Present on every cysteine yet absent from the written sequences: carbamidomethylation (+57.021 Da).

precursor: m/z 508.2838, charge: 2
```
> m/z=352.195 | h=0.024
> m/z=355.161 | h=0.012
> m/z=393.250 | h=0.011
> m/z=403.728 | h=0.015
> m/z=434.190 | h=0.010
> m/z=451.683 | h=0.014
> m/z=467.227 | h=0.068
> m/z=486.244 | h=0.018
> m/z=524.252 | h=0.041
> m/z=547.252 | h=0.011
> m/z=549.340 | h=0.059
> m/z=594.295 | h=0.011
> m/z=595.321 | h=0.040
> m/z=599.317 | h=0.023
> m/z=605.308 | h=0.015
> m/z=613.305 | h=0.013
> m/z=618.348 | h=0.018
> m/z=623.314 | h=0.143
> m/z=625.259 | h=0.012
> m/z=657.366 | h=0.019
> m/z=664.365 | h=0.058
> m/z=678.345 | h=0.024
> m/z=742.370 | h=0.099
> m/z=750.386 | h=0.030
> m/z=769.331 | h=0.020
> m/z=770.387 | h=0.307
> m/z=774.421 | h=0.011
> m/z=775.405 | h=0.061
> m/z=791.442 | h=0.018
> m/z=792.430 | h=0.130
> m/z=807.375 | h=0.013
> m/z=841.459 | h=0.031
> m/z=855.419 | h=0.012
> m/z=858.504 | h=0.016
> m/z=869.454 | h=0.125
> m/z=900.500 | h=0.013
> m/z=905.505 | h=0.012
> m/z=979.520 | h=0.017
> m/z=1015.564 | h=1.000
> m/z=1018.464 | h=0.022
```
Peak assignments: y3 393.250, b4 467.227, b5 524.252, y5 549.340, a6 595.321, b6-H2O 605.308, b6 623.314, b7 770.387, y7-NH3 774.421, y7 791.442, a8 841.459, b8 869.454, prec 1015.564
Ranking:
  [Gln->pyro-Glu]-QIQNGVFVK	high, 98%
Modified residues: cyclisation to pyroglutamate on the N-terminus
Elemental formula: C47H74N12O13
Calculated monoisotopic mass: 1014.5498 Da
Share of listed intensity explained: 72%
Bonds covered: 6 of 8
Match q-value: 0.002

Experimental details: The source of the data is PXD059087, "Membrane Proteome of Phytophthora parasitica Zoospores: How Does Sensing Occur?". Taxonomy: Phytophthora nicotianae. The study asks which membrane proteins of Phytophthora parasitica zoospores could mediate environmental sensing, and whether they are polarized between flagella and cell body. Flagella and cell bodies were separated by vortexing, enriched for membrane proteins, gel-fractionated into bands and analysed by label-free LC-MS/MS in four biological replicates per fraction. The proteins had been digested by trypsin. Analysis was carried out on timsTOF Pro.